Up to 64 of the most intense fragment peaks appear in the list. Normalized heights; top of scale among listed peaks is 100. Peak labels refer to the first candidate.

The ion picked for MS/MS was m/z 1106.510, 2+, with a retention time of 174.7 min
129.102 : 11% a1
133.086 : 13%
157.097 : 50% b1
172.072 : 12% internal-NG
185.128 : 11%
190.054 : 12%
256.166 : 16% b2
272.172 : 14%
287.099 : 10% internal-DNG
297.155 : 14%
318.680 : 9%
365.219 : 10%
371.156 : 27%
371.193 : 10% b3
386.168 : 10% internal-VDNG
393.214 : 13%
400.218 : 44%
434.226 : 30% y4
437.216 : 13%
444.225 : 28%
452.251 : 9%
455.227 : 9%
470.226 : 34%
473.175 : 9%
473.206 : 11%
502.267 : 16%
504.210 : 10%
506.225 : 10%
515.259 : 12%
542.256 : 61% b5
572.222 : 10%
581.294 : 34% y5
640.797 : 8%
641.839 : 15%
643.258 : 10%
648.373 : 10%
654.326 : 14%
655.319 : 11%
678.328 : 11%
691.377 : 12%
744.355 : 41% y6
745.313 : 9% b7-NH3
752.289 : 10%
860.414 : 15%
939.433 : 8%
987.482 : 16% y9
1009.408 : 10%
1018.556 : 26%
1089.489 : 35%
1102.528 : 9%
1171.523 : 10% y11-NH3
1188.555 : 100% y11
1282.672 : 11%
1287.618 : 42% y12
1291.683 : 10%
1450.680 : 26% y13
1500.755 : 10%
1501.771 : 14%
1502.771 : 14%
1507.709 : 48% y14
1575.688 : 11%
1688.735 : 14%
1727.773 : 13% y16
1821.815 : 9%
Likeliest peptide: (carb)-IVDNGYGYVSNGSVYFDTAK
Chance of being right: 99%
Molecular formula: C99H142N24O34
Backbone bonds with an ion: 13 of 19
Taxon: Homo sapiens
Measured neutral mass: 2211.005 Da
Order not fixed by the main ion series: S10-N11, G12-V14, D17-K20

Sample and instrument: Sample from Homo sapiens. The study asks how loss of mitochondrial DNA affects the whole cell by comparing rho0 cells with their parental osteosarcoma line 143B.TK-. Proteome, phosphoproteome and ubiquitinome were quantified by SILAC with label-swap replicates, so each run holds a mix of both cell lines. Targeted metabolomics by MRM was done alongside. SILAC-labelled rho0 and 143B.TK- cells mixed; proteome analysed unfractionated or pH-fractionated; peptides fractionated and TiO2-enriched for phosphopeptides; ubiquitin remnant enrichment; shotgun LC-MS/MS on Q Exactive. Sample conditions: material: cells; strain: 143B.TK- and its rho0 derivative (mixed); method: SILAC labelling, Q Exactive; silac mix: rho0 cells versus parental 143B.TK- cells. Peptides were generated by digestion with trypsin. Fragmentation = HCD.